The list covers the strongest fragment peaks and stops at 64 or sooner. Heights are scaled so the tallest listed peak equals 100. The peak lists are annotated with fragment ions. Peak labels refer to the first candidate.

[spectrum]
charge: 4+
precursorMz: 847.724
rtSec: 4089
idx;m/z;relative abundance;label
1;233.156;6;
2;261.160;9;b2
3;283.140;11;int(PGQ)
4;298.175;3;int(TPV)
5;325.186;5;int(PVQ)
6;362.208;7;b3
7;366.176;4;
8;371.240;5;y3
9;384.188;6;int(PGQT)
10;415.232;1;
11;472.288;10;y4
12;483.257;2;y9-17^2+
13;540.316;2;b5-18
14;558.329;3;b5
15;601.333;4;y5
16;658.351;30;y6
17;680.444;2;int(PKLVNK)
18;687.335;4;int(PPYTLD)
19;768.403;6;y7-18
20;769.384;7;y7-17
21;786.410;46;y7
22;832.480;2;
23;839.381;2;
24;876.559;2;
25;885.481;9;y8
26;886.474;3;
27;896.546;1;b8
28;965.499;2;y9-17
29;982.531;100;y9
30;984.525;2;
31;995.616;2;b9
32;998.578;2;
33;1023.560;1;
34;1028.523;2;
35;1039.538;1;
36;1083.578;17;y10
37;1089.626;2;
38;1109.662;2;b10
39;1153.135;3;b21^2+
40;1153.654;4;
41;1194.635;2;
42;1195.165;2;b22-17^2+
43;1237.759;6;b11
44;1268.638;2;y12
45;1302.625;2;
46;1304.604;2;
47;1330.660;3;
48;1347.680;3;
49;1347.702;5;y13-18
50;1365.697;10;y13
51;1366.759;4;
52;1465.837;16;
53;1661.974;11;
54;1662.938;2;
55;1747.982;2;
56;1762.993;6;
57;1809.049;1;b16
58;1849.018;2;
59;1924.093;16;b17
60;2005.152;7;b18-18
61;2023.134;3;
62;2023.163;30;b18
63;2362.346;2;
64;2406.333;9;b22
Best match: FLTPVPKLVNKPPYTLDVPGQTPVQGETPVR
P(correct): 99%
Other possibilities: none close
PTMs: none; Molecular formula: C157H251N39O44; Bonds covered: 19 of 30; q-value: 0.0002; Taxon: Sordaria macrospora; Termini: one end was not made by the enzyme

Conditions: Organism(s): Sordaria macrospora. Protein cleavage by trypsin.